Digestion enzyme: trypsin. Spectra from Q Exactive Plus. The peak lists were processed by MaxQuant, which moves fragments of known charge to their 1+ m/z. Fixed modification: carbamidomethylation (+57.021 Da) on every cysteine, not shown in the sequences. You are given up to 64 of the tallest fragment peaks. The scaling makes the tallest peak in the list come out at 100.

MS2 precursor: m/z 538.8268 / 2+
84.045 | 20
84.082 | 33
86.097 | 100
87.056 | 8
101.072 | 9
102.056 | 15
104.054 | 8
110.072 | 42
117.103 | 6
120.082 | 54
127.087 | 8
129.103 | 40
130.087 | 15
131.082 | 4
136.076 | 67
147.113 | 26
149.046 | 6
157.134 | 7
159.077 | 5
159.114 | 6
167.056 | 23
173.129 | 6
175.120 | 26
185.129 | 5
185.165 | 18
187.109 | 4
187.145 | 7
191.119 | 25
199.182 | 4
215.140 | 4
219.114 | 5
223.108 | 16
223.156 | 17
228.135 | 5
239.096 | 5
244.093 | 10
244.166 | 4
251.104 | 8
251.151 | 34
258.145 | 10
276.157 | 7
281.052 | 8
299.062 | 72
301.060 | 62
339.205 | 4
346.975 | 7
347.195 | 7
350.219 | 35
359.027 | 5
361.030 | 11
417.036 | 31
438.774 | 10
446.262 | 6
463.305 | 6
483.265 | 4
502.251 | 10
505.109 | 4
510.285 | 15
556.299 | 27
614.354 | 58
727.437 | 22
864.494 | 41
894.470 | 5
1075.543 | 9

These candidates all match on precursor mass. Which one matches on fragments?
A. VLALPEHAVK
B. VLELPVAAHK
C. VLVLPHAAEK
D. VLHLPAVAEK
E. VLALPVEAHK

D. Totals of matched b and y ions: 2 for A, 2 for B, 4 for C, 9 for D and 2 for E.

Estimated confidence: 99%
Labelled peaks:
- imm. L/I, 86.097
- y6, 614.354
- imm. H, 110.072
- y8, 864.494
- y1-H2O, 129.103
- b3, 350.219
- imm. K-NH3, 84.082
- y1, 147.113
- y7, 727.437
- imm. E-H2O, 84.045
- a2, 185.165
- y1-NH3, 130.087
- imm. E, 102.056
- y2-H2O, 258.145
- y3, 347.195
- y2, 276.157
- b4, 463.305
- y4, 446.262
- internal PAVA, 339.205